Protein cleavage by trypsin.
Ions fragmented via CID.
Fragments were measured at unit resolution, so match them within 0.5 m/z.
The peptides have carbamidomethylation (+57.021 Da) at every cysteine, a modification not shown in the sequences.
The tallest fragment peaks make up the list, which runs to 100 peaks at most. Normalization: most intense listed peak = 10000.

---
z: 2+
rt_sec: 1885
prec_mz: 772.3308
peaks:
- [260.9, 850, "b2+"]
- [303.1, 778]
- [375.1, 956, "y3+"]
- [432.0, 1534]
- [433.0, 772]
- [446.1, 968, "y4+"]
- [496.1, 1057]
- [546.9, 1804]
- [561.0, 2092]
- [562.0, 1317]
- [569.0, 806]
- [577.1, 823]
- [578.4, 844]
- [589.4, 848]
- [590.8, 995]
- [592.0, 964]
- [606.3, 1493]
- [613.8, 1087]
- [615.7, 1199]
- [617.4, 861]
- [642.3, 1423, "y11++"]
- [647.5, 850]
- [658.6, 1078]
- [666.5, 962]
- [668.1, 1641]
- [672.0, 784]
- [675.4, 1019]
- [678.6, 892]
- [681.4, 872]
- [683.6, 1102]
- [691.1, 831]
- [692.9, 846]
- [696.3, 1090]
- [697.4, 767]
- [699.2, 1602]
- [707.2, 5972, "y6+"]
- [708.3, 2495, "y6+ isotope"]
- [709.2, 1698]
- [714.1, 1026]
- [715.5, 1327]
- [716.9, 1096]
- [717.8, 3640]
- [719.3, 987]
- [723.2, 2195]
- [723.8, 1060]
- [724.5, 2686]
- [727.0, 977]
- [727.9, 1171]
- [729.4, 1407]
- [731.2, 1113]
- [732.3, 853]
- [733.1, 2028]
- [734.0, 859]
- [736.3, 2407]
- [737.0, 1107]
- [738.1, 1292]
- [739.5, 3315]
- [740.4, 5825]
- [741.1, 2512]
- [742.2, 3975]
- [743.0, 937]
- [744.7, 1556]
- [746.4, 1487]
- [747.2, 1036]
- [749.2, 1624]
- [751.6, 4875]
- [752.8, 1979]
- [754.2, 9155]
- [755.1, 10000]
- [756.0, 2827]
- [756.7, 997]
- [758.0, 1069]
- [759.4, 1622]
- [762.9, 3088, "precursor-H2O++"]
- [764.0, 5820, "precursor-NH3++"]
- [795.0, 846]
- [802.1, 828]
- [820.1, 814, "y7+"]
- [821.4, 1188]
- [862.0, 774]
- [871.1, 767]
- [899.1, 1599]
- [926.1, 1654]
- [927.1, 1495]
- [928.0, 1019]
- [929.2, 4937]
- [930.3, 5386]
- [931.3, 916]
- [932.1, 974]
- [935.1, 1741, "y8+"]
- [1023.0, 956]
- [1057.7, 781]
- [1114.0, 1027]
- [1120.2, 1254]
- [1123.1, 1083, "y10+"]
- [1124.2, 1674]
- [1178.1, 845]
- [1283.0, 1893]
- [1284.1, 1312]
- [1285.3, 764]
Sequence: LM[Oxidation]CTSDICTAAER, 90%
Calculated mass: 1542.6477 Da | Precursor mass error: -0.4 ppm | Matched intensity: 14% | Cleavages seen: 7 of 12 | Observed mass: 1542.647 Da | Residues whose order the peaks leave open: L1-M2, T4-S5, C8-T9, A11-R13